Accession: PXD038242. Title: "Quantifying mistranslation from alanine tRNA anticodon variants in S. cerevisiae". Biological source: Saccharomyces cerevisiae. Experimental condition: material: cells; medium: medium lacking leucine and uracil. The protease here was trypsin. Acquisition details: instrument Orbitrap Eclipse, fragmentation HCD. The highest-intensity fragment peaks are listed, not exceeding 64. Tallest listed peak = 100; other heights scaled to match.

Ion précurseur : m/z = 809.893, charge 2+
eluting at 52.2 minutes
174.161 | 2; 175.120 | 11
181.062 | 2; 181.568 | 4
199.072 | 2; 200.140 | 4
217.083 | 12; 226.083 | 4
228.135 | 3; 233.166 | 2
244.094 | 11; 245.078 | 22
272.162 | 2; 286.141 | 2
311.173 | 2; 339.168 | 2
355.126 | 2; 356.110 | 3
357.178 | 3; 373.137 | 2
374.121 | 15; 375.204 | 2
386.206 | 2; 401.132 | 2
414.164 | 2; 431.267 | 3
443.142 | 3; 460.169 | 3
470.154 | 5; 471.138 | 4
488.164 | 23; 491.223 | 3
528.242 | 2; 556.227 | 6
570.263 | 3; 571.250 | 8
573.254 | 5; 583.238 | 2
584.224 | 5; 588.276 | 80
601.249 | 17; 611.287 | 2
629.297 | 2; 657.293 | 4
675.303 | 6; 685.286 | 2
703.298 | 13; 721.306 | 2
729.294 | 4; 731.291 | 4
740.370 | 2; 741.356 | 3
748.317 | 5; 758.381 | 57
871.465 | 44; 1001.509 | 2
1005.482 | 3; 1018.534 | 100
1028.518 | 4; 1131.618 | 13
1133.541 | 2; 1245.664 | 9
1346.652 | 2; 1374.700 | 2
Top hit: DEENIFIK[Acetyl]PSNDR 99%
Chemical formula: C69H107N19O26
Explained intensity: 87%
Bond coverage: 9 of 12
Source protein: Actin-related protein 2/3 complex subunit 2 (ARC35, P53731)
Location: 174-186
Protein's organism: Saccharomyces cerevisiae
Measured neutral mass: 1617.771 Da
Labelled peaks: y8+ = 1018.53 | y5+ = 588.28 | y6+ = 758.38 | y7+ = 871.47 | b4+ = 488.16 | b2+ = 245.08 | b5+ = 601.25 | b3+ = 374.12 | y9+ = 1131.62 | a2+ = 217.08 | y1+ = 175.12 | internal EN = 244.09 | y10+ = 1245.66 | y5-NH3+ = 571.25 | a5+ = 573.25 | b6+ = 748.32 | b4-H2O+ = 470.15 | b5-NH3+ = 584.22 | internal EN-H2O = 226.08 | b4-NH3+ = 471.14 | internal NI-CO = 200.14 | b6-NH3+ = 731.29 | y6-NH3+ = 741.36 | b3-H2O+ = 356.11 | internal NI = 228.14 | a4+ = 460.17 | internal ENI = 357.18 | internal FIK[Acetyl] = 431.27 | y4+ = 491.22 | y5-H2O+ = 570.26 | internal NIF = 375.20 | internal EEN = 373.14 | internal EEN-H2O = 355.13 | y6-H2O+ = 740.37 | y8-NH3+ = 1001.51 | internal ENI-H2O = 339.17 | y11+ = 1374.70 | b5-H2O+ = 583.24 | internal PSND = 414.16